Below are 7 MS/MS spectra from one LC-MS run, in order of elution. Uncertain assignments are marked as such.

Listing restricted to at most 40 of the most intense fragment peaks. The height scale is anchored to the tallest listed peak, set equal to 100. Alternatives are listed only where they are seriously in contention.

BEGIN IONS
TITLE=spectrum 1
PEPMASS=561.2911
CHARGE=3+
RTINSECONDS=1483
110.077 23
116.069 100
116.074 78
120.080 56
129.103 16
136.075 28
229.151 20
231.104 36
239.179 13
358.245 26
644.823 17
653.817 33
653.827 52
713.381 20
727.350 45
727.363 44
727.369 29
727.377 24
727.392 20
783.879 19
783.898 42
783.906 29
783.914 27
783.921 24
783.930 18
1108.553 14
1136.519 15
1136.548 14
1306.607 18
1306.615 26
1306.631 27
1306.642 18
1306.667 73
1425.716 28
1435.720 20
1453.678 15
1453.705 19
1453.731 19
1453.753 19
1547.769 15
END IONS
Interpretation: KLQHYTDSYLGFLP
Reliability: highly likely, 90%
Molecular formula: C80H116N18O22 | Error: +0.2 ppm | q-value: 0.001
Ions assigned: 116.069 -> y1; 120.080 -> imm(F); 136.075 -> imm(Y); 229.151 -> y2; 644.823 -> b11-H2O^2; 653.827 -> b11^2; 727.363 -> b12^2; 783.898 -> b13^2; 1108.553 -> a9; 1136.548 -> b9; 1306.642 -> b11; 1425.716 -> a12; 1435.720 -> b12-H2O; 1453.705 -> b12

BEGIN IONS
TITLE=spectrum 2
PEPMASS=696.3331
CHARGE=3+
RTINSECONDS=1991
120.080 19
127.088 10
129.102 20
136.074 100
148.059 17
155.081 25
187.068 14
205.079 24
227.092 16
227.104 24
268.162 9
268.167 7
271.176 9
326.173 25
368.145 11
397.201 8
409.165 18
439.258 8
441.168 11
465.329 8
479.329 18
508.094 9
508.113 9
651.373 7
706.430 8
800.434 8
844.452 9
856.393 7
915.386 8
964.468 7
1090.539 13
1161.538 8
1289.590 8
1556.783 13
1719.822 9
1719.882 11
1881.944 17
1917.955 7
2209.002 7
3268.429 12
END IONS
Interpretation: GPIPEVLKNYMDAQYYGE
Reliability: highly likely, 90%
Molecular formula: C95H139N21O30S | Error: +2.7 ppm | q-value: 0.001
Ions assigned: 127.088 -> a2; 136.074 -> imm(Y); 148.059 -> y1; 155.081 -> b2; 187.068 -> y2-H2O; 205.079 -> y2; 227.104 -> int(PE); 268.167 -> b3; 326.173 -> int(PEV); 368.145 -> y3; 439.258 -> int(IPEV); 706.430 -> b7; 1556.783 -> b14; 1719.822 -> b15

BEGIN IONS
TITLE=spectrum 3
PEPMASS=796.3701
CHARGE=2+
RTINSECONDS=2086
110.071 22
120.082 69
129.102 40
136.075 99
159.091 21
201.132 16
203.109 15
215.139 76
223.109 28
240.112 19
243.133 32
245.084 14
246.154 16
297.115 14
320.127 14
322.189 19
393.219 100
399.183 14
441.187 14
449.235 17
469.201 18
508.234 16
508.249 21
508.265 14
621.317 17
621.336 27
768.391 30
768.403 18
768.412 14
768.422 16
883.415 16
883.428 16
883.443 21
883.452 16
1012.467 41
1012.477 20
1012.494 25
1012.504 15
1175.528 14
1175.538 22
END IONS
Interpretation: ELSSYEDFLDARF
Reliability: almost certain, 99%
Molecular formula: C72H102N16O25 | Error: +3.4 ppm | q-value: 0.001
Ions assigned: 120.082 -> imm(F); 136.075 -> imm(Y); 215.139 -> a2; 243.133 -> b2; 322.189 -> y2; 393.219 -> y3; 399.183 -> b4-H2O; 508.249 -> y4; 621.336 -> y5; 768.403 -> y6; 883.428 -> y7; 1012.477 -> y8; 1175.538 -> y9

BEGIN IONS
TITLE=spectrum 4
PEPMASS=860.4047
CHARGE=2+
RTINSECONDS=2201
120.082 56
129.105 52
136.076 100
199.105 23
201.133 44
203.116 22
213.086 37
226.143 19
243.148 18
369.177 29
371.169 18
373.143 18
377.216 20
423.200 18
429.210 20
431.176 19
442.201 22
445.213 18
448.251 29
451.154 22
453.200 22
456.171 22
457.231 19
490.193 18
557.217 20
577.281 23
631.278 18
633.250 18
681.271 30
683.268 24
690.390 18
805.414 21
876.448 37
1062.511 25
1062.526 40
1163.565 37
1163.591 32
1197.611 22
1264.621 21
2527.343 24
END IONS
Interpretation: DPENTTWADIEAMVK
Reliability: almost certain, 99%
Molecular formula: C74H114N18O27S | Error: +7.4 ppm | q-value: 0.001
Ions assigned: 129.105 -> y1-H2O; 213.086 -> b2; 373.143 -> int(WAD); 377.216 -> y3; 445.213 -> int(IEAM); 448.251 -> y4; 456.171 -> b4; 557.217 -> b5; 690.390 -> y6; 805.414 -> y7; 876.448 -> y8; 1062.526 -> y9; 1163.565 -> y10; 1264.621 -> y11

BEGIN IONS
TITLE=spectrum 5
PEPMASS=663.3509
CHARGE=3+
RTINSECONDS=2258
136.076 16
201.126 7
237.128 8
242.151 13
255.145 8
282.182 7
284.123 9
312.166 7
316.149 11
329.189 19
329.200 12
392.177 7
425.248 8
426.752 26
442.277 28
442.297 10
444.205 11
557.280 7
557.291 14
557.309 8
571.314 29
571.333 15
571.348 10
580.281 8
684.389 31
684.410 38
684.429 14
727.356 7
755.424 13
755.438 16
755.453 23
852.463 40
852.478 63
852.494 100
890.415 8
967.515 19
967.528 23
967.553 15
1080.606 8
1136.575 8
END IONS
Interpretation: SDLQLSTYLDPALELGPR
Reliability: almost certain, 99%
Molecular formula: C88H142N22O30 | Error: +2.3 ppm | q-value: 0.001
Ions assigned: 136.076 -> imm(Y); 201.126 -> int(LS); 242.151 -> int(LQ); 255.145 -> y2-NH3; 282.182 -> int(PAL); 284.123 -> int(DPA); 312.166 -> y3-NH3; 316.149 -> b3; 329.189 -> y3; 392.177 -> int(YLD); 425.248 -> y4-NH3; 426.752 -> y8^2; 442.277 -> y4; 444.205 -> b4; 557.291 -> b5; 571.314 -> y5; 684.410 -> y6; 727.356 -> b7-H2O; 755.438 -> y7; 852.494 -> y8; 890.415 -> b8-H2O; 967.515 -> y9; 1080.606 -> y10; 1136.575 -> b10

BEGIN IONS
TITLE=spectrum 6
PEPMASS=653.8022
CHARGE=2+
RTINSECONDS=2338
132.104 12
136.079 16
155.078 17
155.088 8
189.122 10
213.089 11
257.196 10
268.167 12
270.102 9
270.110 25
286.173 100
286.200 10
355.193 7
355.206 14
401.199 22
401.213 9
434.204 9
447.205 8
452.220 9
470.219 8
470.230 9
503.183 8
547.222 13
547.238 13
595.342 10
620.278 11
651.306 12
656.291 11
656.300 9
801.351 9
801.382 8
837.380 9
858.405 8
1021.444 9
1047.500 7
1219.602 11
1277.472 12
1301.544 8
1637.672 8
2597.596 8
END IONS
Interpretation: DGPLSWYSDPGL
Reliability: almost certain, 99%
Molecular formula: C60H83N13O20 | Error: +1.6 ppm | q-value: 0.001
Ions assigned: 132.104 -> y1; 189.122 -> y2; 213.089 -> int(DP); 268.167 -> y3-H2O; 270.110 -> b3; 286.173 -> y3; 355.193 -> int(GPLS); 401.199 -> y4; 452.220 -> b5-H2O; 470.230 -> b5; 651.306 -> y6; 656.300 -> b6; 801.351 -> b7-H2O; 837.380 -> y7; 1021.444 -> b9

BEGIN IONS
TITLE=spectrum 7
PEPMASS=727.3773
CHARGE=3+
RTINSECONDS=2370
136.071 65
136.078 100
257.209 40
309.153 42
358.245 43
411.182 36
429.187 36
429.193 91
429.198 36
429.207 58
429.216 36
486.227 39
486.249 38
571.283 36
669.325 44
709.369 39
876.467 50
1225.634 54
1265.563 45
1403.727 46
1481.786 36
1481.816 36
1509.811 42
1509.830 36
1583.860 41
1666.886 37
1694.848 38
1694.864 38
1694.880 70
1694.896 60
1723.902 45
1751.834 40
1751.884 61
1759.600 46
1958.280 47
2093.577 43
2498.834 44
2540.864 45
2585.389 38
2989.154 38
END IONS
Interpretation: (ac)-MDRLLRLGGGMPGLGQGPPTD
Reliability: about even, 60%
Next best: something unlisted (about even, 40%)
Ions assigned: 411.182 -> y4-H2O; 429.198 -> y4; 486.227 -> y5; 876.467 -> b17^2; 1225.634 -> b11-NH3; 1481.816 -> a14; 1509.811 -> b14; 1666.886 -> a16; 1694.880 -> b16; 1723.902 -> a17; 1751.884 -> b17

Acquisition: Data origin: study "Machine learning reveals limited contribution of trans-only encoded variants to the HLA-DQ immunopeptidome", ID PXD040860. The material is from Homo sapiens. Sample conditions: run type: fraction series; strain: IHW09004; material: HLA-homozygous B lymphoblastoid cells; medium: RPMI with 15% fetal bovine serum and sodium pyruvate; extract: HLA-DQ-bound peptides (SPVL3 antibody affinity eluate); fraction: RP-HPLC fraction 25. Peptides analyzed as is, no protease digest. MS/MS acquired on TripleTOF 5600.